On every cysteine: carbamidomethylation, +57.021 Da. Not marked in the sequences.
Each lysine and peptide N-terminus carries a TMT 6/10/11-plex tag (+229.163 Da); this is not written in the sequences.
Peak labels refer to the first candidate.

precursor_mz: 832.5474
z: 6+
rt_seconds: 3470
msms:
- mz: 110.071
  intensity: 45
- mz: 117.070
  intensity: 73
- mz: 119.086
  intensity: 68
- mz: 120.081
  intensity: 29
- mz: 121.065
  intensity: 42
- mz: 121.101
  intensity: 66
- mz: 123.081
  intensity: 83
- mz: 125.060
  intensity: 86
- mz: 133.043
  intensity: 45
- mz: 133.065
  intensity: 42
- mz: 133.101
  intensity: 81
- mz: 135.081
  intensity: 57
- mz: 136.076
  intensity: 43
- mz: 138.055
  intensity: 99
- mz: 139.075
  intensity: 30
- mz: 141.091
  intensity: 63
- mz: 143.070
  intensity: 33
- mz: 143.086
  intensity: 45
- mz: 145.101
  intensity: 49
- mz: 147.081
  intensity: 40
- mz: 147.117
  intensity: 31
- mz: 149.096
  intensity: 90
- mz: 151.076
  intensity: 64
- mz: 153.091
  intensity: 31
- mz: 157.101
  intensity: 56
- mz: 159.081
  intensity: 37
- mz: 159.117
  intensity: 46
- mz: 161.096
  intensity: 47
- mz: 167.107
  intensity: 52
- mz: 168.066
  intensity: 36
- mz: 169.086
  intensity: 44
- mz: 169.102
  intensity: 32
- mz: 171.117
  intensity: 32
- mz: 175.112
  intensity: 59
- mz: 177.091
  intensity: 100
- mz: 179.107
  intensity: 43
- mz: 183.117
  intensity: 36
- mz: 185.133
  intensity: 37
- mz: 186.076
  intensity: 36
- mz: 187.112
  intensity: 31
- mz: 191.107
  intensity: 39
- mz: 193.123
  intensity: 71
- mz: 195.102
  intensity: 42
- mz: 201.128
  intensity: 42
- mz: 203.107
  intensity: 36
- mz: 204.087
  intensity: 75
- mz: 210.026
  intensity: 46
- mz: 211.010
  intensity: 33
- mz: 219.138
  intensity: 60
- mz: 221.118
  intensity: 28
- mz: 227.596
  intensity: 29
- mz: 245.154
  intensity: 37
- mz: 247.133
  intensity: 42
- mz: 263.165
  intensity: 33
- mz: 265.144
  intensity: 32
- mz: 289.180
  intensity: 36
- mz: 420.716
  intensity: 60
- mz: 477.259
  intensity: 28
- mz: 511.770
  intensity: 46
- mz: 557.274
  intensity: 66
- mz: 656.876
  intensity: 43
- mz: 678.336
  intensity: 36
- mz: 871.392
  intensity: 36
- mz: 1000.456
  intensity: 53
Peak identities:
871.392 y14++
420.716 b5++
477.259 b6++
557.274 b7++
678.336 b9++
110.071 imm(H)
120.081 imm(F)
133.043 imm(C(cam))
Potential peptides:
#1 NHIMDLCIECQANQASATSEECTVAWGVCNHAFHFHCISR: 60%
Observed mass: 4989.241 Da

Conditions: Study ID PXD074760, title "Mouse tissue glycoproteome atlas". Biological source: Mus musculus. Experimental condition: strain: C57BL/6N; material: small intestine; extract: glycopeptide enriched (ZIC-HILIC); sex: 5 male and 5 female mice plus pooled reference in one TMT set. Peptides were produced with trypsin as the protease. Fragmentation by HCD; spectra measured on Orbitrap Exploris 240.